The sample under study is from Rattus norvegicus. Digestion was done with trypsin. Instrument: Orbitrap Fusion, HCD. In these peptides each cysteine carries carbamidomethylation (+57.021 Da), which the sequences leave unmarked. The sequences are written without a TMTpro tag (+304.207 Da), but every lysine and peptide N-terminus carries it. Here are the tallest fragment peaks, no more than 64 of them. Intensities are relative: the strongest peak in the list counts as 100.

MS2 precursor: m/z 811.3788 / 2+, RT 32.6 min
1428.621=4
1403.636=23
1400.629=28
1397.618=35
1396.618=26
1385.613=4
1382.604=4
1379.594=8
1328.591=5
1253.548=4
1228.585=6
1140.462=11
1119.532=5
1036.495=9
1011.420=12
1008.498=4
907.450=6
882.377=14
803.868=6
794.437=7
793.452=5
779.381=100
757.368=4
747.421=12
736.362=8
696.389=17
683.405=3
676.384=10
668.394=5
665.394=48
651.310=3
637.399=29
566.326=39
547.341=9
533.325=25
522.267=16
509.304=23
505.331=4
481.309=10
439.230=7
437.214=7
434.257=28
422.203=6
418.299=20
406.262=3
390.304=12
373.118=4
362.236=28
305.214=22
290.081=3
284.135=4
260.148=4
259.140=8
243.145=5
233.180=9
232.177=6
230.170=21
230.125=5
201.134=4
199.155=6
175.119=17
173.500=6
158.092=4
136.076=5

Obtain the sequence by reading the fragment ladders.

With a charge of 2+, the precursor at m/z 811.3788 amounts to 1620.743 Da as a neutral molecule.

b series, read from the N-terminus, beginning at a proton (1.007):
b1 418.299: +417.292 = L/I with the terminal +304.21
b2 547.341: +129.042 = E
b3 676.384: +129.043 = E
b4 747.421: +71.037 = A
b5 907.450: +160.029 = C(+57.02)
b6 1036.495: +129.045 = E
What is left from the last b ion to MH+ less water: 567.24 = a gap that this step does not resolve

Result: LEEACE[567.24 Da], incomplete where a mass is shown. Mass does not tell L from I, so L stands for either.

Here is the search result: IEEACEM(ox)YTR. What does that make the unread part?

The gap of 567.24 is M(ox)YTR, calculated 567.248.
Calculated mass 1620.745 Da; observed 1620.743 Da.

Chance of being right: 99%
Marked peaks:
- 779.381: prec-64(2+)
- 305.214: intact tag
- 418.299: b1
- 175.119: y1
- 522.267: y4-64
- 882.377: y7-64
- 747.421: b4
- 390.304: a1
- 1011.420: y8-64
- 1140.462: y9-64
- 676.384: b3
- 1036.495: b6
- 547.341: b2
- 259.140: y2-17
- 439.230: y3
- 422.203: y3-17
- 907.450: b5
- 136.076: Y immonium
- 1328.591: b8-18
- 1119.532: b7-64
- 1008.498: a6
- 158.092: y1-17
- 651.310: y5-64